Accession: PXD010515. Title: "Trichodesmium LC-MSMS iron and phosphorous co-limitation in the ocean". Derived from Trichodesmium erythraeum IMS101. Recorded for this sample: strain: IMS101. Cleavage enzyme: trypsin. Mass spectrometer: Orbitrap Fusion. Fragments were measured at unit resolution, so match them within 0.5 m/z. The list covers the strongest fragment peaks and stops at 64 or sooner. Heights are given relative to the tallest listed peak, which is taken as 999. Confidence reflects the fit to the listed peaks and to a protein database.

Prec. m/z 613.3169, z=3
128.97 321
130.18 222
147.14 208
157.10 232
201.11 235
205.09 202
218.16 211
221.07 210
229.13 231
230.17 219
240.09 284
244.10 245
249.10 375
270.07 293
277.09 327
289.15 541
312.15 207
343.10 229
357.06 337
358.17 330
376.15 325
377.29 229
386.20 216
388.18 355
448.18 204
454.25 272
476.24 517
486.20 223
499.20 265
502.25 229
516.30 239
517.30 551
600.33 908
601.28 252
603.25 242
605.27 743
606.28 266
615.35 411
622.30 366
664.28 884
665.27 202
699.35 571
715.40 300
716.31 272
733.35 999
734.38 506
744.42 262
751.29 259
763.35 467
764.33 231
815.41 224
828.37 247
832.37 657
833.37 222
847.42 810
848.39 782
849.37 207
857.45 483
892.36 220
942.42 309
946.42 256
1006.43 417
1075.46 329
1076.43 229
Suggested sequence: KTFVEQVNEVM[Oxidation]EVAAK
Certainty: near certain, 99%
Alternatives: none in contention
Modified residues: oxidation on M11 | Formula: C80H132N20O27S | Calculated monoisotopic mass: 1836.9292 Da | Explained intensity: 44% | Cleavages seen: 12 of 15 | Taxon: Trichodesmium erythraeum | Neutral mass: 1836.929 Da
Fragment matches:
mz,ion
128.97,y(1)-H2O
147.14,y(1)
201.11,y(2)-NH3
218.16,y(2)
289.15,y(3)
388.18,y(4)
476.24,b(4)
499.20,y(5)-H2O
517.30,y(5)
605.27,b(5)
606.28,b(5) isotope
664.28,y(6)
665.27,y(6) isotope
733.35,b(6)
734.38,b(6) isotope
763.35,y(7)
764.33,y(7) isotope
815.41,b(7)-NH3
832.37,b(7)
833.37,b(7) isotope
892.36,y(8)
946.42,b(8)
1006.43,y(9)
1075.46,b(9)
1076.43,b(9) isotope